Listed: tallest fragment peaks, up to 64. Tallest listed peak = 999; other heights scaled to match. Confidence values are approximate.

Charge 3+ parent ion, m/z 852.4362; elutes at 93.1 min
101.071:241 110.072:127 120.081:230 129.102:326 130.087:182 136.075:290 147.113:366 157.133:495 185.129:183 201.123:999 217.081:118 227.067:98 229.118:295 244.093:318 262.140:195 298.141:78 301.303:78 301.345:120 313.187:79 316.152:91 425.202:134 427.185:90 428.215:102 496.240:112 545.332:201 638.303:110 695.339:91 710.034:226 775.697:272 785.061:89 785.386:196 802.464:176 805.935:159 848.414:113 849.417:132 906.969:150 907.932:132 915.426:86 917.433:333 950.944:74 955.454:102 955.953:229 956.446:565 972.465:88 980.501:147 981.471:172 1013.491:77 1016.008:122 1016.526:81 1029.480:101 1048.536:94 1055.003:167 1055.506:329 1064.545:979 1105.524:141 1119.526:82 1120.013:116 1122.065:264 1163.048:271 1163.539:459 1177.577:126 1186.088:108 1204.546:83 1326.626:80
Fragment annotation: 147.113 y(1), 545.332 y(5), 802.464 y(8), 1048.536 y(10), 805.935 y(15)^2, 906.969 y(17)^2, 980.501 y(18)^2, 1064.545 y(20)^2, 1122.065 y(21)^2, 1186.088 y(22)^2, 185.129 b(2), 313.187 b(3), 428.215 b(4), 129.102 y(1)-H2O, 130.087 y(1)-NH3, 1177.577 y(22)-NH3^2, 157.133 a(2), 101.071 imm(Q), 110.072 imm(H), 120.081 imm(F)
Leading candidate: AIQDPAFSDGIRHVMDGSLPTSLK [probable]
Calculated monoisotopic mass: 2554.2850 Da | Share of listed intensity explained: 37% | Bond coverage: 10 of 23 | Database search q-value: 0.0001 | Protein: E3 ubiquitin-protein ligase HUWE1 (Huwe1, Q7TMY8) | Measured neutral mass: 2554.287 Da | Stretches of unproven order: A1-I2, P5-A6, S8-D9, G10-V14, M15-D16, G17-L19, P20-L23

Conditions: Sample organism: Mus musculus. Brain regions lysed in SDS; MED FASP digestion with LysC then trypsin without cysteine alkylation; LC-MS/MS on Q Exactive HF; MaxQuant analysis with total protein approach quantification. Protein cleavage by trypsin. Fragmentation by HCD; spectra measured on Q Exactive HF.